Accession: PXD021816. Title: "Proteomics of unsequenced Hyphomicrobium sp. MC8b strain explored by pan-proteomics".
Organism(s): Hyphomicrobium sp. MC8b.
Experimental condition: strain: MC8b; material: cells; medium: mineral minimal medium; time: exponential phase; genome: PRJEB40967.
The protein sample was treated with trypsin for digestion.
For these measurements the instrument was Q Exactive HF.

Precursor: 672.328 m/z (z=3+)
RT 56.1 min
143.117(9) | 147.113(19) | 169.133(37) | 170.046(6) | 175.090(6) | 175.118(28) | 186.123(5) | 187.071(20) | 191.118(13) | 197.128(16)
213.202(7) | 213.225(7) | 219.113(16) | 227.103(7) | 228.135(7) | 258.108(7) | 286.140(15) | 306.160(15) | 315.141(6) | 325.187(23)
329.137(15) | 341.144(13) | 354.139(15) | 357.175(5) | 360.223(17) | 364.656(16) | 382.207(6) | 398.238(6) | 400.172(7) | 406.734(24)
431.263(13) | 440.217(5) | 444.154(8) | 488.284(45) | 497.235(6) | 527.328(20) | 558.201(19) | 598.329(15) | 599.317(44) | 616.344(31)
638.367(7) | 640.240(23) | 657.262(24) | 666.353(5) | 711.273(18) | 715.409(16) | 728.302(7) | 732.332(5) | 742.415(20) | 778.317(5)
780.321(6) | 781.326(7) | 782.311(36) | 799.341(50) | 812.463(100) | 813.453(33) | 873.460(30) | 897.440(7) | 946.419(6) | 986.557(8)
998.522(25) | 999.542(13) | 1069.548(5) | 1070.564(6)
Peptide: C[+57.0215]GPENVAAFAGEPVQGAGGVK
ID confidence: 99%
Close rivals: none in contention
Formula: C86H135N25O29S
Calculated monoisotopic mass: 2013.9578 Da
Explained intensity: 67%
Backbone bonds with an ion: 14 of 20
Neutral mass: 2013.962 Da
Stretches of unproven order: C1-E4, G11-E12, G18-V20
Interpreted peaks:
| m/z | ion |
|---|---|
| 147.113 | y1 |
| 169.133 | internal PV-CO |
| 187.071 | internal GE |
| 191.118 | internal AF-CO |
| 197.128 | internal PV |
| 219.113 | internal AF |
| 227.103 | internal PE |
| 228.135 | internal VQ |
| 258.108 | internal AGE |
| 325.187 | internal PVQ |
| 341.144 | internal PEN |
| 360.223 | y4 |
| 382.207 | internal PVQG |
| 406.734 | y9 2+ |
| 431.263 | y5 |
| 440.217 | internal PENV |
| 444.154 | b4 |
| 488.284 | y6 |
| 558.201 | b5 |
| 599.317 | y7-NH3 |
| 616.344 | y7 |
| 640.240 | b6-NH3 |
| 657.262 | b6 |
| 711.273 | b7-NH3 |
| 715.409 | y8 |
| 728.302 | b7 |
| 781.326 | b8-H2O |
| 782.311 | b8-NH3 |
| 799.341 | b8 |
| 812.463 | y9 |
| 946.419 | b9 |
| 998.522 | y11 |
| 1069.548 | y12 |